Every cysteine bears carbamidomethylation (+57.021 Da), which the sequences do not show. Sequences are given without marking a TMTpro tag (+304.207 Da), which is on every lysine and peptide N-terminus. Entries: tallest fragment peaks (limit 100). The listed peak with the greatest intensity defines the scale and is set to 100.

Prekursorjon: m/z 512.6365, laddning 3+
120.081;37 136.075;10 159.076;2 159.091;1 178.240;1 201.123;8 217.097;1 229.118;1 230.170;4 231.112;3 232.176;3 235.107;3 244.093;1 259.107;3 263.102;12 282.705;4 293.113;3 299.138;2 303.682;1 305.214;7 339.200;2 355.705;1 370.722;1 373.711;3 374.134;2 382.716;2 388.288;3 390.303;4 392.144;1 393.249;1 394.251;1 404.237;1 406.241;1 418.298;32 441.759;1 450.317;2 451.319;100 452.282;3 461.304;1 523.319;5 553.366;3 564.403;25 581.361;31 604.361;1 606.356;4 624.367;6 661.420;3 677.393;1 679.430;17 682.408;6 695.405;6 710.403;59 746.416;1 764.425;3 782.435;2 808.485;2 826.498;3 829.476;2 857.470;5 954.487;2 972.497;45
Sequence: LYEFDIK, 99%
Mods: only the fixed ones | Formula: C61[13C]14H116N10[15N]4O19 | Theoretical neutral mass: 1534.8892 Da | Precursor error: -1.0 ppm | Explained intensity: 85% | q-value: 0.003 | Protein's organism: Homo sapiens | Peptide ends: one end was not made by the enzyme | Order not fixed by the main ion series: none
Fragment assignments:
ion	m/z
F immonium	120.081
Y immonium	136.075
int. DI-CO	201.123
int. DI	229.118
int. FD-CO	235.107
int. FD	263.102
y2++	282.705
int. YE	293.113
tag ion	305.214
int. EFD-H2O	374.134
a1+	390.303
int. EFD	392.144
b1+	418.298
y1+	451.319
a2+	553.366
y2+	564.403
b2+	581.361
y3-H2O+	661.420
y3+	679.430
a3+	682.408
b3+	710.403
y4-H2O+	808.485
y4+	826.498
a4+	829.476
b4+	857.470
b5-H2O+	954.487
b5+	972.497

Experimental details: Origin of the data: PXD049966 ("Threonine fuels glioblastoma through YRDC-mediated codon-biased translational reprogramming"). The sample was taken from Homo sapiens. Experimental condition: strain: GSC456; material: glioblastoma stem cells; health: glioblastoma; fraction: 04. Protease for the digest: trypsin. The instrument was Orbitrap Fusion Lumos, and the fragmentation method was HCD.